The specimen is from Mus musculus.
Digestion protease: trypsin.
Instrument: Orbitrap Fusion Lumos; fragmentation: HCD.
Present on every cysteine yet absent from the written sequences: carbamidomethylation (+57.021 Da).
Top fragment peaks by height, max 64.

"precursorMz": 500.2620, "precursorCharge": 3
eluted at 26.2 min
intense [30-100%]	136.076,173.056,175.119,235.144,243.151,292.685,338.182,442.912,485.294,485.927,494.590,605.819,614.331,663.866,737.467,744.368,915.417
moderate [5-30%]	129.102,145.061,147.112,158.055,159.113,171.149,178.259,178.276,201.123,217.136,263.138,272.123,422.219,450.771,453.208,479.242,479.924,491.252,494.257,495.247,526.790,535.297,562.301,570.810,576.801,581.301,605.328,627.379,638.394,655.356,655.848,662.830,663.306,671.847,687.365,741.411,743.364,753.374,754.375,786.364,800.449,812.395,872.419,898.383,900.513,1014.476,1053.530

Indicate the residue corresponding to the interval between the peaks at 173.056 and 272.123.
A difference of 99.067 is observed; it matches valine (V), residue mass 99.068.

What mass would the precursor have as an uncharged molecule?
Multiplying (m/z − 1.00728) by 3 gives a neutral mass of 1497.764 Da.

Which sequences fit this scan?
[Carbamyl]-EVSAAREEVPGRR
Chance of being right: 90%

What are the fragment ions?
145.06 (a1) | 173.06 (b1) | 175.12 (y1) | 243.15 (y4++) | 272.12 (b2) | 292.69 (y5++) | 442.91 (y12+++) | 485.29 (y4) | 494.26 (prec-H2O+++) | 494.59 (prec-NH3+++) | 535.30 (y9++) | 562.30 (y10-NH3++) | 570.81 (y10++) | 605.33 (y11-H2O++) | 605.82 (y11-NH3++) | 614.33 (y11++) | 655.36 (y12-NH3++) | 662.83 (b12++) | 663.87 (y12++) | 898.38 (b8-NH3) | 915.42 (b8) | 1014.48 (b9)